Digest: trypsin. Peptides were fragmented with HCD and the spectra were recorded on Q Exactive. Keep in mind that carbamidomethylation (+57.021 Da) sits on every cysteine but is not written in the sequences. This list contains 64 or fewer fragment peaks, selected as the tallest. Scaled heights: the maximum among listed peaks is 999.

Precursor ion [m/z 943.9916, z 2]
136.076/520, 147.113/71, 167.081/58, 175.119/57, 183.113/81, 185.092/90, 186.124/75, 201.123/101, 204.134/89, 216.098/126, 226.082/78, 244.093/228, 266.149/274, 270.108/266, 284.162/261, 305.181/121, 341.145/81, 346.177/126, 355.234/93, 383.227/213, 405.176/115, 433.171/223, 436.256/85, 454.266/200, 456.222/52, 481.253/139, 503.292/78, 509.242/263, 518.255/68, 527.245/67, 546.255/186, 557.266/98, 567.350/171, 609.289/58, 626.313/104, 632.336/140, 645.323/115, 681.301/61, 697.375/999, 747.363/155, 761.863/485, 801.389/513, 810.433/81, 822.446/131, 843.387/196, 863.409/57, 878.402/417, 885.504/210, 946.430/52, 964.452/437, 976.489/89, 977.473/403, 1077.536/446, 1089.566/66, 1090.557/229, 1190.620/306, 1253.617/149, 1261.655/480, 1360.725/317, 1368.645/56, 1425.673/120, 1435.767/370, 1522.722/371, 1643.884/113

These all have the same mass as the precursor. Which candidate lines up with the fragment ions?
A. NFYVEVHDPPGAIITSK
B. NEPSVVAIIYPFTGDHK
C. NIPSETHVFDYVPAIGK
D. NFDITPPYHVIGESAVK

Option: B; peptide: NEPSVVAIIYPFTGDHK.

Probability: 0.90
Labelled peaks:
  136.076 Imm-Y
  147.113 y1
  216.098 a2
  226.082 b2-18
  244.093 b2
  266.149 int. PSV-18
  284.162 int. PSV
  341.145 b3
  346.177 int. PFT
  383.227 int. PSVV
  454.266 int. PSVVA
  456.222 y4
  509.242 b5-18
  527.245 b5
  557.266 y5
  567.350 int. PSVVAI
  609.289 b6-17
  626.313 b6
  801.389 y7
  810.433 b8
  822.446 y15^2
  964.452 y8
  1077.536 y9
  1190.620 y10
  1261.655 y11
  1360.725 y12
  1643.884 y15